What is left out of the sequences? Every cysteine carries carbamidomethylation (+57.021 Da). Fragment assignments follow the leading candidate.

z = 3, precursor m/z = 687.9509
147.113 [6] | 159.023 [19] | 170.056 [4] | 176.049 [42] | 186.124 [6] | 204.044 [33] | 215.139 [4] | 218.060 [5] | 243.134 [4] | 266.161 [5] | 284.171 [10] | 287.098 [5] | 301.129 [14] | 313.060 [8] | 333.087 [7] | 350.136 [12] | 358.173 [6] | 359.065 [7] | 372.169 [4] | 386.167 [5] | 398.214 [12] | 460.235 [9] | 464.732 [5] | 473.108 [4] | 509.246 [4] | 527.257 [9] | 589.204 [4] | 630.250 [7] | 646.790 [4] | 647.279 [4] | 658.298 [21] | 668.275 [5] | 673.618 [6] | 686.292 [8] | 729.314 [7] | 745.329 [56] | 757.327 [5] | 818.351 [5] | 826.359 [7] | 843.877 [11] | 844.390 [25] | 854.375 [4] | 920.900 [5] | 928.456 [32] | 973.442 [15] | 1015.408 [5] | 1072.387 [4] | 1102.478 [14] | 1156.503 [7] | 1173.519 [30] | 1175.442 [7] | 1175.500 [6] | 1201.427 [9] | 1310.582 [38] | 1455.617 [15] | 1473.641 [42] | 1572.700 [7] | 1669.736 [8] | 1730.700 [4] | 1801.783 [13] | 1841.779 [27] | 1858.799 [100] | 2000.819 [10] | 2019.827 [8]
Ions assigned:
  1858.799 y16
  745.329 y6
  176.049 a1
  1473.641 y12
  1310.582 y11
  204.044 b1
  1173.519 y10
  1841.779 y16-NH3
  844.390 y7
  658.298 y5
  973.442 y8
  1455.617 y12-H2O
  301.129 internal YH
  1102.478 y9
  1801.783 y15
  398.214 y3
  843.877 y14²⁺
  284.171 y2
  1201.427 b10-NH3
  527.257 y4
  1669.736 y14-NH3
  1156.503 y10-NH3
  1572.700 y13
  147.113 y1
  920.900 y16-H2O²⁺
  287.098 internal GDN
  386.167 internal GDNV
  266.161 y2-H2O
  473.108 b4-NH3
  372.169 internal YHA
  647.279 y11-NH3²⁺
  646.790 y11-H2O²⁺
  509.246 y4-H2O
  1072.387 b9-NH3
  589.204 b5
First choice: (carb)-CGDNVYHAEEVSMENHK
Reliability: 0.65
Other contenders: none
Neutral mass: 2060.831 Da

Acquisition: Source species: Nematostella vectensis. Proteolytic enzyme: trypsin. For these measurements the instrument was Q Exactive. Fragments with a clear isotope pattern were recalculated as singly charged ions.